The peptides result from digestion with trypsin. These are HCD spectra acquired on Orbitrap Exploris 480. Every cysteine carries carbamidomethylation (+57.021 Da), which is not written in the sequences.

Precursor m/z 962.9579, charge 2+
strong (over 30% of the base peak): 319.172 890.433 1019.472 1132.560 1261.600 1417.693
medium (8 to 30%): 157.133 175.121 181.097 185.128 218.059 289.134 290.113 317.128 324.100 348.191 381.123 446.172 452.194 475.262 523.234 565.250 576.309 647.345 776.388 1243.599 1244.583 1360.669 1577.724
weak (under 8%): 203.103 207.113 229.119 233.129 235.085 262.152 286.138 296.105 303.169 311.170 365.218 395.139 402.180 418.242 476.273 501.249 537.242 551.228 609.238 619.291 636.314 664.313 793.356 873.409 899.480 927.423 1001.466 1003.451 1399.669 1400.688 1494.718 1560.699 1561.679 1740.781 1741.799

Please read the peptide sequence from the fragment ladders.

Precursor: m/z 962.9579; charge: 2+; neutral mass: 1923.901 Da.

y ladder as read from the C-terminus, with water plus a proton (19.018) as the base:
y1 175.121: +156.103 = R
y2 262.152: +87.031 = S
y3 319.172: +57.020 = G
y4 418.242: +99.070 = V
y5 475.262: +57.020 = G
y6 576.309: +101.047 = T
y7 647.345: +71.036 = A
y8 776.388: +129.043 = E
y9 890.433: +114.045 = N
y10 1019.472: +129.039 = E
y11 1132.560: +113.088 = L/I
y12 1261.600: +129.040 = E
y13 1360.669: +99.069 = V
y14 1417.693: +57.024 = G
y15 1577.724: +160.031 = C(+57.02)
y16 1740.781: +163.057 = Y
Step from the final y ion to the whole peptide (MH+): 184.13 = a gap consistent with A + L/I

b ladder, read from the N-terminal end, beginning with a proton (1.007):
b2 185.128: +184.121 = a gap consistent with A + L/I
b3 348.191: +163.063 = Y
b5 565.250: +217.059 = a gap consistent with C(+57.02) + G
b6 664.313: +99.063 = V
b7 793.356: +129.043 = E

Sequence with mass gaps: [184.121]YCGVELENEATGVGSR. Read L as L or I.

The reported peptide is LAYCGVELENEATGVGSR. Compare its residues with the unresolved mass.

184.121 Da is LA, whose residues add up to 184.121.
Total: 1923.900 Da calculated, 1923.901 Da from the precursor.

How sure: near certain
Annotated peaks:
- 1261.600: y12
- 1132.560: y11
- 1417.693: y14
- 1019.472: y10
- 890.433: y9
- 319.172: y3
- 1577.724: y15
- 647.345: y7
- 185.128: b2
- 475.262: y5
- 1360.669: y13
- 576.309: y6
- 317.128: int CGV
- 324.100: int YC
- 1243.599: y12-H2O
- 776.388: y8
- 381.123: int YCG
- 1244.583: y12-NH3
- 348.191: b3
- 157.133: a2
- 446.172: int CGVE
- 175.121: y1
- 218.059: int CG
- 565.250: b5
- 793.356: b7
- 1741.799: y16 M+1
- 1001.466: y10-H2O
- 418.242: y4
- 873.409: y9-NH3
- 296.105: int YC-CO
- 1560.699: y15-NH3
- 395.139: int AYC
- 1740.781: y16
- 262.152: y2
- 664.313: b6
- 1399.669: y14-H2O
- 229.119: int VE
- 636.314: a6
- 286.138: int GVE